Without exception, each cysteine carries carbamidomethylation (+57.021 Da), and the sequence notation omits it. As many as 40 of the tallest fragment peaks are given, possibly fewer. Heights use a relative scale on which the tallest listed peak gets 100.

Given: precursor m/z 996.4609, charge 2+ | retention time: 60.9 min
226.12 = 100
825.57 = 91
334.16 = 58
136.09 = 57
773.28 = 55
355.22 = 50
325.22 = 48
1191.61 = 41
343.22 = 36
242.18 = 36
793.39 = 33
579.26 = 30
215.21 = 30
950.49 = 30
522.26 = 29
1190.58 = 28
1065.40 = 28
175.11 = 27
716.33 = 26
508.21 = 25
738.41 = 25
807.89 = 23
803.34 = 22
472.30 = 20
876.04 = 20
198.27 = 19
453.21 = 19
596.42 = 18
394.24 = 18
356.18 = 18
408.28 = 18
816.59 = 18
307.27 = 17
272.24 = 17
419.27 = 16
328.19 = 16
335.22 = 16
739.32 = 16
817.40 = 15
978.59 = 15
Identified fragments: y2+ (307.27), y3+ (394.24), y4+ (508.21), y5+ (579.26), y6+ (716.33), y7+ (803.34), y8+ (950.49), y9+ (1065.40), y14++ (825.57), y15++ (876.04), b3+ (242.18), b4+ (343.22), y14-H2O++ (816.59), b4-H2O+ (325.22)
Assignment: AGLTPQVM[Oxidation]IDFSHANSCK [highly likely, 90%]
Molecular formula: C84H134N24O28S2; Calculated monoisotopic mass: 1990.9241 Da; Precursor error: -8.4 ppm; Share of listed intensity explained: 36%; Precursor neutral mass: 1990.907 Da; Order taken from the database: A1-L3, P5-I9, C17-K18

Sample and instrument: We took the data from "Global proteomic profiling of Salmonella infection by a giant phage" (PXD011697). This sample is of Salmonella phage SPN3US origin. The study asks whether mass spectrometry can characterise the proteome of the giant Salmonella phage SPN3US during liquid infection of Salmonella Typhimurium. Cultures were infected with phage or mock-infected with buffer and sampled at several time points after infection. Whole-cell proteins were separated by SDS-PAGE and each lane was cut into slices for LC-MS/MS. Sample conditions: material: cells; medium: M9CA medium with glucose. Proteolytic enzyme: trypsin. Spectrometer: Orbitrap Fusion Lumos. Fragment masses are of low resolution, good to about 0.5 m/z.